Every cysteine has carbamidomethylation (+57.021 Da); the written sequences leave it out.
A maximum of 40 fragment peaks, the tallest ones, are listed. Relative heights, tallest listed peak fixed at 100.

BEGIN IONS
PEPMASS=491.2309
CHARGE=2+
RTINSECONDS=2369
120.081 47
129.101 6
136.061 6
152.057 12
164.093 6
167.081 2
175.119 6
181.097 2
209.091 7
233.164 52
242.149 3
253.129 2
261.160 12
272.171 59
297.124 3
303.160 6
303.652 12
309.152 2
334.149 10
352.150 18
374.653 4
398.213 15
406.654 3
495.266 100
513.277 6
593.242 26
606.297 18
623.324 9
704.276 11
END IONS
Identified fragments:
120.081	imm(F)
175.119	y_1
233.164	a_2
242.149	internal LQ
261.160	b_2
272.171	y_2
297.124	y_5++
352.150	y_6-H2O++
398.213	y_4-H3PO4
495.266	y_5-H3PO4
593.242	y_5
623.324	y_6-H3PO4
704.276	y_6-NH3
Candidates:
1) FLQPGS[+79.9663]PR [0.99]
Chemical formula: C41H65N12O14P | Explained intensity: 78% | Bonds covered: 4 of 7 | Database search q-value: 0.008 | Measured neutral mass: 980.447 Da

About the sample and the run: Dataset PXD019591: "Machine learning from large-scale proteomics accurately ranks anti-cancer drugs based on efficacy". Biological source: Homo sapiens. Sample details: material: cancer cell line. Enzyme used for proteolysis: trypsin. Instrument | Q Exactive Plus.